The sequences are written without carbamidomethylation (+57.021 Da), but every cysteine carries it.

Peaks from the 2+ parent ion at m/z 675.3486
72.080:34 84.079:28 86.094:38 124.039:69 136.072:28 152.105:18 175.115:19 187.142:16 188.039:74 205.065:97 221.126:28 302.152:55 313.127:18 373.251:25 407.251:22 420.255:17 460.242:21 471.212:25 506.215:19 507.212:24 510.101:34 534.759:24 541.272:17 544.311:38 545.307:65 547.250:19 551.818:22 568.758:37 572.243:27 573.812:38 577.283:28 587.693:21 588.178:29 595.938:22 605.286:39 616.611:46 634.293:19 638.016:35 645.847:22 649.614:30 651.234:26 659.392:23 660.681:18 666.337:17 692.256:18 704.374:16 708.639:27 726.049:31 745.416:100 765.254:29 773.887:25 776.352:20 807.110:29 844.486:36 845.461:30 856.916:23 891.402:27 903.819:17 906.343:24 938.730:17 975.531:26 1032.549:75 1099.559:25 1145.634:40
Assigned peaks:
373.25 y3
545.31 y5
745.42 y7
844.49 y8
975.53 y9
1032.55 y10
1145.63 y11
205.07 b2
506.22 b5
605.29 b6
577.28 a6
666.34 precursor-H2O(2+)
302.15 internal IGM
72.08 imm. V
86.09 imm. L/I
Possible identities:
1. GM(ox)IGMVSIGDVVR | 0.99
PTMs: oxidation on M2; Matched intensity: 35%; Bond coverage: 7 of 12; Source protein: CBS domain-containing protein CBSX3 (L484_022685, W9R5S5)

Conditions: Sample from Morus alba. Recorded for this sample: material: suspension culture cells; extract: total protein, phenol extraction, tryptic digest. The peptides result from digestion with trypsin. Data were collected with CID fragmentation on 6550 iFunnel Q-TOF LC/MS.